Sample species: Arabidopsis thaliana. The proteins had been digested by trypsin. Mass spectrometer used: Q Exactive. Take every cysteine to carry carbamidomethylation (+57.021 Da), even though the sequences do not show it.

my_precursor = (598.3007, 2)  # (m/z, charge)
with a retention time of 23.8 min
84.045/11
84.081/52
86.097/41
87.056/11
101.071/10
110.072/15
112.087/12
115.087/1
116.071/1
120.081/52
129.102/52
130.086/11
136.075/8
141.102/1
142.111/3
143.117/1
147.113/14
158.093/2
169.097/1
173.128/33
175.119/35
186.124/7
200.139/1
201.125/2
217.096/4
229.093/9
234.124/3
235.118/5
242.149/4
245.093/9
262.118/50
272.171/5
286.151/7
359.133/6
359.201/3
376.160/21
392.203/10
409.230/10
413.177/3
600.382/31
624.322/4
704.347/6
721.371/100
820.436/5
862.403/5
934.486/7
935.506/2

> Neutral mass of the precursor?
1194.587 Da, i.e. (m/z − 1.00728) × 2.

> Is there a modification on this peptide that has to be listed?
No, nothing to report.

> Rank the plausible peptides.
  FNNVPSQPHR | near certain, 99%

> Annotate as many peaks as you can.
mz,ion
84.05,Q-17 immonium
87.06,N immonium
101.07,Q immonium
110.07,H immonium
112.09,R-17 immonium
120.08,F immonium
158.09,y1-17
175.12,y1
229.09,int. NN
234.12,a2
235.12,int. PH
245.09,b2-17
262.12,b2
359.13,b3-17
376.16,b3
392.20,y3-17
409.23,y3
624.32,y5
704.35,y6-17
721.37,y6
820.44,y7
934.49,y8